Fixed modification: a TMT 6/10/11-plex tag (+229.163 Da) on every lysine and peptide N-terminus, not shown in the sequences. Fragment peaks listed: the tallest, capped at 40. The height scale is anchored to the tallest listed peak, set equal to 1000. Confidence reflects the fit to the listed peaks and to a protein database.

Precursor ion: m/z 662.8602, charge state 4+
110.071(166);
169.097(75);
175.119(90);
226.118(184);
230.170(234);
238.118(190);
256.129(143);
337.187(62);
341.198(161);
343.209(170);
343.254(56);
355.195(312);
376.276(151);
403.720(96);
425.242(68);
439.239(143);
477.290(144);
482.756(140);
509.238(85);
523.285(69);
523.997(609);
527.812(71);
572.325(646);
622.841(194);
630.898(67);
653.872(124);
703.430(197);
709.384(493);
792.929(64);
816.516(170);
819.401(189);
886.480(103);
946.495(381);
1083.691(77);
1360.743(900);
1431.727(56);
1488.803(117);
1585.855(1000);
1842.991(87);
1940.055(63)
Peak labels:
* 110.071 = imm(H)
* 169.097 = int(PA)
* 175.119 = y1
* 226.118 = int(PQ)
* 230.170 = whole tag
* 238.118 = int(PAS-H2O)
* 256.129 = int(PAS)
* 343.209 = y3
* 343.254 = b1
* 355.195 = b5^2+
* 403.720 = b6^2+
* 439.239 = b7^2+
* 482.756 = b8^2+
* 523.285 = b9-H2O^2+
* 572.325 = b4
* 709.384 = b5
* 819.401 = y7
* 886.480 = y14^2+
* 946.495 = b8-H2O
* 1360.743 = y10
* 1488.803 = y11
* 1585.855 = y12
* 1842.991 = y15
* 1940.055 = y16
Possible peptides:
1. IGGDHPASVPQPSKPYSEPAR | secure, 99%
Calculated mass: 2647.4124 Da
Precursor mass error: -0.3 ppm
Intensity explained: 72%
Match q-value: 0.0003
From protein: Rho GTPase-activating protein 29 (ARHGAP29, A0A8I3RYP8)
Protein positions: 1144-1164
Precursor neutral mass: 2647.412 Da
Residues the ladder does not order: G2-D4, P12-K14, P15-E18, P19-A20

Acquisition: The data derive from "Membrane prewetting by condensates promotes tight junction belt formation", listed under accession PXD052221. Species: Canis lupus familiaris. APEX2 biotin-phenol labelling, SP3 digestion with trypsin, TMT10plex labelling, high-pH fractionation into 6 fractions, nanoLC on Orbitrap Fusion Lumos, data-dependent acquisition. The sample: strain: MDCK-II. Digested with trypsin. The instrument was Orbitrap Fusion Lumos.